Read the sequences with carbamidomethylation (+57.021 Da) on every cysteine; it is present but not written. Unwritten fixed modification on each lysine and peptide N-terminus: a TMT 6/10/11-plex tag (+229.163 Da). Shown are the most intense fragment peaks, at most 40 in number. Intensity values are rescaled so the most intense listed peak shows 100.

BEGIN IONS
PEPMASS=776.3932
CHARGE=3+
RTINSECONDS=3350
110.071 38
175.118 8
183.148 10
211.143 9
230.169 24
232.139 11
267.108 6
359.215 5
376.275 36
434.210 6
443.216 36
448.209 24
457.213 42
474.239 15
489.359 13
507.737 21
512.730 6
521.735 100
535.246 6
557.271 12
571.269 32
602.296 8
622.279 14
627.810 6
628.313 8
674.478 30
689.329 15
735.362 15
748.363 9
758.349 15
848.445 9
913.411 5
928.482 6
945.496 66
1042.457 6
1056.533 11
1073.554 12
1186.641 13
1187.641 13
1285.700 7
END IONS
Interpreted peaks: [(521.735, "b(7)^2"), (945.496, "y(9)"), (457.213, "b(6)^2"), (110.071, "H immonium"), (571.269, "b(8)^2"), (230.169, "intact tag"), (448.209, "y(4)"), (758.349, "b(5)-18"), (689.329, "b(4)"), (474.239, "b(2)"), (735.362, "y(7)"), (622.279, "y(6)"), (1187.641, "y(11) iso1"), (1186.641, "y(11)"), (1073.554, "y(10)"), (232.139, "y(2)"), (1056.533, "y(10)-17"), (183.148, "int PL-28"), (211.143, "int PL"), (848.445, "y(8)"), (628.313, "b(9)^2 iso1"), (175.118, "y(1)"), (602.296, "b(3)"), (1285.700, "y(12)"), (512.730, "b(7)-18^2"), (1042.457, "b(7)"), (535.246, "y(5)"), (267.108, "int HE"), (627.810, "b(9)^2"), (913.411, "b(6)"), (359.215, "b(1)")]
Putative peptide: EDQSSHEVLQPLLSSSEGR, secure, 99%
PTMs: only the fixed ones
Molecular formula: C94[13C]4H160N27[15N]O37
Calculated monoisotopic mass: 2326.1604 Da
Precursor mass error: -1.1 ppm
Explained intensity: 77%
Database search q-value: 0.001
Observed mass: 2326.158 Da

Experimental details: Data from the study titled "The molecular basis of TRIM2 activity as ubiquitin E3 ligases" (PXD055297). Species in the dataset: Homo sapiens and Mus musculus. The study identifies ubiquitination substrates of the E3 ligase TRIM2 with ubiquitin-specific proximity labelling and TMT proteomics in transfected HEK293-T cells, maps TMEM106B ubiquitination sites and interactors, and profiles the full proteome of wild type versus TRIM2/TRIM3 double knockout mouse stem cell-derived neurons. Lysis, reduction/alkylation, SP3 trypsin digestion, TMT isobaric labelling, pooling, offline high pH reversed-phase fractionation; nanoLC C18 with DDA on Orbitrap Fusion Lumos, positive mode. Sample conditions: method: TMT isobaric labelling, high pH reversed-phase fractionation, nanoLC-MS/MS DDA; fraction: fraction 7. Digestion protease: trypsin. Precursor fragmentation: HCD.